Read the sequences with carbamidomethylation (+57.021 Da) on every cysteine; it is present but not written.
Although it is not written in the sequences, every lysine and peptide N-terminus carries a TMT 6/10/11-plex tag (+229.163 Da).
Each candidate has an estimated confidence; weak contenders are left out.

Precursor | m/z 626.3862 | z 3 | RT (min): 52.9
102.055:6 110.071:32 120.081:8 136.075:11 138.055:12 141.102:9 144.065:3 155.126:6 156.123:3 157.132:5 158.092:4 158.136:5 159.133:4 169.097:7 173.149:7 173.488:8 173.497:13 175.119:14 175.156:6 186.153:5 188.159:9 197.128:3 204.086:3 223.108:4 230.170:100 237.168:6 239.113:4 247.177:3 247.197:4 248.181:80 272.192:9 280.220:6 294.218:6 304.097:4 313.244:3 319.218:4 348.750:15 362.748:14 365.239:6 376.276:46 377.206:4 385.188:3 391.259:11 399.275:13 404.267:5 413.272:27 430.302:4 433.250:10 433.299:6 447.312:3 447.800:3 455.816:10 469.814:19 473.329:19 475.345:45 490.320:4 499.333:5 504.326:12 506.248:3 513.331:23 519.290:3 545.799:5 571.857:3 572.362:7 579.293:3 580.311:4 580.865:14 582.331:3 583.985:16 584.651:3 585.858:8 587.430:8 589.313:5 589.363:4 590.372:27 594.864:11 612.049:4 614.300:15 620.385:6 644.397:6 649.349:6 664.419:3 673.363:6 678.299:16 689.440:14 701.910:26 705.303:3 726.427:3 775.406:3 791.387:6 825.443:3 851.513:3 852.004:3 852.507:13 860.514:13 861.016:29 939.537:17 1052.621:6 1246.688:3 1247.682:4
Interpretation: KHTLSYVDVK
Estimated probability: 99%
Elemental formula: C78[13C]12H148N17[15N]3O22 | Precursor error: -1.2 ppm | Share of listed intensity explained: 46% | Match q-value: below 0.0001 | Neutral mass: 1876.137 Da
Labelled peaks: 110.071 imm(H), 136.075 imm(Y), 230.170 intact tag, 294.218 b1++, 362.748 b2++, 376.276 y1+, 404.267 b3-H2O++, 413.272 b3++, 469.814 b4++, 475.345 y2+, 504.326 b5-H2O++, 513.331 b5++, 572.362 y3-H2O+, 585.858 b6-H2O++, 587.430 b1+, 590.372 y3+, 594.864 b6++, 620.385 parent-H2O+++, 644.397 b7++, 689.440 y4+, 701.910 b8++, 852.507 y5+, 939.537 y6+, 1052.621 y7+

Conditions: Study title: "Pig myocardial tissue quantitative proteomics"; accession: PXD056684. This sample is of Sus scrofa domesticus origin. Experimental condition: strain: Large White; material: myocardial tissue. Proteins were proteolysed with trypsin. Acquisition details: instrument Orbitrap Fusion, fragmentation HCD.